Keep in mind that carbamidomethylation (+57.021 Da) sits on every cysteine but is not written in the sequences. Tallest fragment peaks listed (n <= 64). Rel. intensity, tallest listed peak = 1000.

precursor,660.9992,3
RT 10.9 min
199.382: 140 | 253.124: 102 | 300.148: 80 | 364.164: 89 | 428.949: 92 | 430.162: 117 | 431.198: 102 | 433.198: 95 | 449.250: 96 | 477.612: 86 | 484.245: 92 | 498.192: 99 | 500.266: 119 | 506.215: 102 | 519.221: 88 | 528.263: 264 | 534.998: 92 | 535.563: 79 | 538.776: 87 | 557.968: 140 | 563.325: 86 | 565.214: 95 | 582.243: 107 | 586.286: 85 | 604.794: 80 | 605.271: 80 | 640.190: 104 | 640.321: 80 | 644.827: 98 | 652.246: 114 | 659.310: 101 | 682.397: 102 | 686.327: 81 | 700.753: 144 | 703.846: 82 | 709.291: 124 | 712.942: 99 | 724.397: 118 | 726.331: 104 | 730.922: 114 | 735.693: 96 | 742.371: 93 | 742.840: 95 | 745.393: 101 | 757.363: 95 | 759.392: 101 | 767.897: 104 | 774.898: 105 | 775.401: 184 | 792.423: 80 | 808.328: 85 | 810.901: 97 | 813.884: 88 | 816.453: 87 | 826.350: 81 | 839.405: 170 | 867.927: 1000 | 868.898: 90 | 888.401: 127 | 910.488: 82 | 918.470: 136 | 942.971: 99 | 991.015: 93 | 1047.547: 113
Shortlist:
- FVDAIEVCHSVLTEHPK - 0.90
Chemical formula: C88H137N23O27S
Mass error: -0.9 ppm
Bonds covered: 5 of 16
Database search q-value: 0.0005
Species: Mus musculus
Order taken from the database: F1-V2, D3-A4, I5-C8, S10-V11, L12-K17
Peak labels: 364.164 (internal EHP), 644.827 (y11-18^2+), 724.397 (y6), 774.898 (y13^2+), 775.401 (y13^2+ 13C), 867.927 (y15^2+), 910.488 (y8), 1047.547 (y9)

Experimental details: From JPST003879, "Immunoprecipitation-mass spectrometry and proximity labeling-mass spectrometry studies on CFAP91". The sample was prepared from Mus musculus. The enzyme used for digestion was trypsin.